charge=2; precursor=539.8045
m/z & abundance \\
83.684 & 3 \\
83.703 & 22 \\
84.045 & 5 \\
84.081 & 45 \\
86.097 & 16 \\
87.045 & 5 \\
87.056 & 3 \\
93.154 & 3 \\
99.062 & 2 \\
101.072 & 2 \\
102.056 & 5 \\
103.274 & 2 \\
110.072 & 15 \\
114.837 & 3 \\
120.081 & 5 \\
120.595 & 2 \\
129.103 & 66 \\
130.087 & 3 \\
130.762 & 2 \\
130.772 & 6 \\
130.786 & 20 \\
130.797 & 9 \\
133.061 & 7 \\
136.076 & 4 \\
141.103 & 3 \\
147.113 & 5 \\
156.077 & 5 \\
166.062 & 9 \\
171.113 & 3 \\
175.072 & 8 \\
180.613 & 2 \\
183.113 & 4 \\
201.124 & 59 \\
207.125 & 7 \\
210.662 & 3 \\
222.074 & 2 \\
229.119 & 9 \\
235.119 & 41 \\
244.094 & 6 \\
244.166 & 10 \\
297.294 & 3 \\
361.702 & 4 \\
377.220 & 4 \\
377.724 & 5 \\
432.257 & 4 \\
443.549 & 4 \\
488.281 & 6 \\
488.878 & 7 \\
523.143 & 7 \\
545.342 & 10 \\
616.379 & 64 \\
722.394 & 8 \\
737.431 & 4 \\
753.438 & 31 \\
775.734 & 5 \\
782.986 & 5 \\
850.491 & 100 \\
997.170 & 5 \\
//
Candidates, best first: {"DIPHALREK": "99%"}
Modifications: none | Calculated mass: 1077.5931 Da | Intensity explained: 69% | Organism: Homo sapiens | Neutral mass: 1077.594 Da | Stretches of unproven order: D1-I2, R7-E8
Ions assigned: 147.113 y1, 432.257 y3, 545.342 y4, 616.379 y5, 753.438 y6, 377.220 y6^2, 850.491 y7, 229.119 b2, 129.103 y1-H2O, 130.087 y1-NH3, 201.124 a2, 207.125 internal-PH-CO, 235.119 internal-PH, 84.045 immonium E-H2O, 84.081 immonium K-NH3, 86.097 immonium L/I, 102.056 immonium E, 110.072 immonium H

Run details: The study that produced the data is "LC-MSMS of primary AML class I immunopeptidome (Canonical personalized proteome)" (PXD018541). In terms of species, the sample is from Homo sapiens. Enzyme field: none; sample not digested. Data acquired on Q Exactive HF.